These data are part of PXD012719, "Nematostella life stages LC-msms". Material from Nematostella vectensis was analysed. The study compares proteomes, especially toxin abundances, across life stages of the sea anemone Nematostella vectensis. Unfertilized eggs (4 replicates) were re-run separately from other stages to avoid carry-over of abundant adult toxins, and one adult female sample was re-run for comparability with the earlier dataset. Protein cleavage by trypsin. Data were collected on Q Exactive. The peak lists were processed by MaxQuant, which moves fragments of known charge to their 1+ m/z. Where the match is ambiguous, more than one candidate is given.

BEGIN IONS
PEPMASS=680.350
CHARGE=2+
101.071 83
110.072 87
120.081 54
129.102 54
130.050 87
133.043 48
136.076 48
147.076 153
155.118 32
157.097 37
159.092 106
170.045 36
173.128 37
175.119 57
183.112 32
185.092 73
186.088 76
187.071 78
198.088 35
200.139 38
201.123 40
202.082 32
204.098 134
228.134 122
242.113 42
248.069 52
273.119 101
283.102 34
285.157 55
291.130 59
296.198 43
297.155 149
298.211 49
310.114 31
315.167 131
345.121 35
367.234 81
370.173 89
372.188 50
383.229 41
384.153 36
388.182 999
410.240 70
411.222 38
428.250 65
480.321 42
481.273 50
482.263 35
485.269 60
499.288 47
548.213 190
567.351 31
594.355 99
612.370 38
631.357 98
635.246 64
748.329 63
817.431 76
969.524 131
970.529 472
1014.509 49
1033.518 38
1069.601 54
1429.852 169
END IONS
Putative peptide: LNSILALSC(+57.02)PSGQ
Certainty: highly likely, 95%
Alternative assignments: LNSIALLSC(+57.02)PSGQ - less likely, 5%
These differ by one swap of neighbours.
Molecular formula: C57H98N16O20S
Explained intensity: 60%
Bond coverage: 10 of 12
Protein match: Uncharacterized protein (NEMVEDRAFT_v1g247592, A7SV43)
Species: Nematostella vectensis
Precursor neutral mass: 1358.685 Da
Order not shown by the fragments: L1-N2, L5-A6
Explained peaks, assuming the first:
m/z 101.071: immonium Q
m/z 130.050: y1-NH3
m/z 133.043: immonium C(cam)
m/z 147.076: y1
m/z 157.097: internal PS-CO
m/z 173.128: internal SI-CO
m/z 183.112: internal SI-H2O
m/z 185.092: internal PS
m/z 186.088: y2-H2O
m/z 187.071: y2-NH3
m/z 200.139: a2
m/z 201.123: internal SI
m/z 202.082: internal NS
m/z 204.098: y2
m/z 228.134: b2
m/z 242.113: internal PSG
m/z 248.069: internal SC(+57.02)
m/z 273.119: y3-H2O
m/z 291.130: y3
m/z 297.155: b3-H2O
m/z 298.211: internal ILA
m/z 315.167: b3
m/z 345.121: internal SC(+57.02)P
m/z 370.173: y4-H2O
m/z 388.182: y4
m/z 410.240: b4-H2O
m/z 411.222: b4-NH3
m/z 428.250: b4
m/z 548.213: y5
m/z 594.355: b6-H2O
m/z 612.370: b6
m/z 635.246: y6
m/z 748.329: y7